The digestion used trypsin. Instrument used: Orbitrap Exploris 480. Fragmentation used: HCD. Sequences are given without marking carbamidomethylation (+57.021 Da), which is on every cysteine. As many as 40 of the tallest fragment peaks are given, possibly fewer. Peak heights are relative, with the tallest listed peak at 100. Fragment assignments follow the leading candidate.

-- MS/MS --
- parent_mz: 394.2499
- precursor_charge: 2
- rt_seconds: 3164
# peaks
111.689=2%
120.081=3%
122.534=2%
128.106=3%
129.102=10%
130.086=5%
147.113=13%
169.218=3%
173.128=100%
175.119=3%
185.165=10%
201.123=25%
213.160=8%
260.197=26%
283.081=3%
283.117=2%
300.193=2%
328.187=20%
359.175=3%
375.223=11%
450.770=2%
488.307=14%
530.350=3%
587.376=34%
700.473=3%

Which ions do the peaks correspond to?
147.113  y_1+ +K
260.197  y_2+ +L
375.223  y_3+ +D
488.307  y_4+ +L
587.376  y_5+ +V
201.123  b_2+ +SL
300.193  b_3+ +V
129.102  y_1-H2O+
130.086  y_1-NH3+
173.128  a_2+
185.165  internal LV-CO
213.160  internal LV
328.187  internal VLD

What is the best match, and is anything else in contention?
SLVLDLK
Posterior probability: 99%

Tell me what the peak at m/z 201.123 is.
That's b_2+ at m/z 201.123, in other words the first 2 residues (SL), charge 1+.